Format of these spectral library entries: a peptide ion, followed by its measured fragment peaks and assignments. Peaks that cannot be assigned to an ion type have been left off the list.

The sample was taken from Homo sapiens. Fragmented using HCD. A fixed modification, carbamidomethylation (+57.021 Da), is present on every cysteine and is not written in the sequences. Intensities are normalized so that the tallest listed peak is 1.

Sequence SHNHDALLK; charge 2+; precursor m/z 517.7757
225.0991 1.00 = b2
147.1134 0.60 = y1
810.4482 0.58 = y7
775.3475 0.57 = b7
129.1030 0.48 = y1-H2O
662.2672 0.41 = b6
130.0869 0.37 = y1-NH3
331.6365 0.37 = b6++
260.1973 0.35 = y2
888.4368 0.30 = b8
388.1802 0.23 = b7++
444.3192 0.23 = y4
696.4062 0.20 = y6
591.2302 0.19 = b5
474.2596 0.19 = y8++
197.1046 0.17 = a2
339.1422 0.16 = b3
110.0720 0.14 = imm(H)
559.3454 0.13 = y5
252.1107 0.08 = int HN
793.4275 0.07 = y7-NH3
Reliability: confident, 99%

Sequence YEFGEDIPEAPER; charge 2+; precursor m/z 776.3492
698.3455 1.00 = y6
136.0754 0.59 = imm(Y)
293.1122 0.43 = b2
120.0806 0.42 = imm(F)
265.1176 0.39 = a2
1112.5187 0.34 = y10
1259.5897 0.25 = y11
472.2507 0.25 = y4
926.4526 0.22 = y8
811.4264 0.22 = y7
175.1184 0.19 = y1
449.1660 0.14 = int FGED
302.0981 0.10 = int GED
205.0971 0.09 = int FG
401.2120 0.09 = y3
187.0708 0.08 = int GE
384.1870 0.08 = y3-NH3
334.1392 0.07 = int EFG
681.3190 0.06 = y6-NH3
Reliability: confident, 99%